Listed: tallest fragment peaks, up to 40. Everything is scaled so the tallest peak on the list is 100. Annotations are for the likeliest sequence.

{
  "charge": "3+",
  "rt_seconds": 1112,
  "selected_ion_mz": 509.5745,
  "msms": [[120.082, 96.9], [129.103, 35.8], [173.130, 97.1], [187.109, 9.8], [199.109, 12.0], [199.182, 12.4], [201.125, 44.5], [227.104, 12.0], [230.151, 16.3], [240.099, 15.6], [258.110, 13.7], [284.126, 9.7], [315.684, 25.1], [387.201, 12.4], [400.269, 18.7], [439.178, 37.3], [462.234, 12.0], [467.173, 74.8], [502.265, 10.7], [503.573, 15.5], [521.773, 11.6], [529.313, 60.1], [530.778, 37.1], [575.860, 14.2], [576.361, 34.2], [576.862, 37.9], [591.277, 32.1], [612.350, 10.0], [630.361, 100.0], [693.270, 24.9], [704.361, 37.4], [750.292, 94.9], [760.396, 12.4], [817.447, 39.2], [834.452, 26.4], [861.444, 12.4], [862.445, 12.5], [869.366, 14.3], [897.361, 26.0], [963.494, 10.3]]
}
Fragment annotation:
- y3 +RPK, 400.27
- y4 +E, 529.31
- y5 +T, 630.36
- y5++, 315.68
- y7 +GF, 834.45
- y8 +E, 963.49
- y9++ +P, 530.78
- b4, 467.17
- b6 +PE, 693.27
- b7 +G, 750.29
- b8 +F, 897.36
- y1-H2O, 129.10
- y5-H2O, 612.35
- y6-NH3, 760.40
- y9-H2O++, 521.77
- a4, 439.18
- a8, 869.37
- p-H2O+++, 503.57
- int(SV), 187.11
- int(PE-CO), 199.11
- int(PE), 227.10
- int(PEG), 284.13
- int(TER), 387.20
- imm. F, 120.08
Suggested sequence: C(pyrocam)SVHPEGFTERPK - 70%

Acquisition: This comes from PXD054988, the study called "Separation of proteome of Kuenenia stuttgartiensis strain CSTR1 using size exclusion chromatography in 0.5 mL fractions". Origin (species): Candidatus Kuenenia stuttgartensis. Experimental condition: run type: fraction series; strain: CSTR1; material: cell extract; extract: size exclusion fraction F18 (0.5 mL); fraction: F18. The digestion used trypsin. The instrument was Orbitrap Fusion, and the fragmentation method was HCD.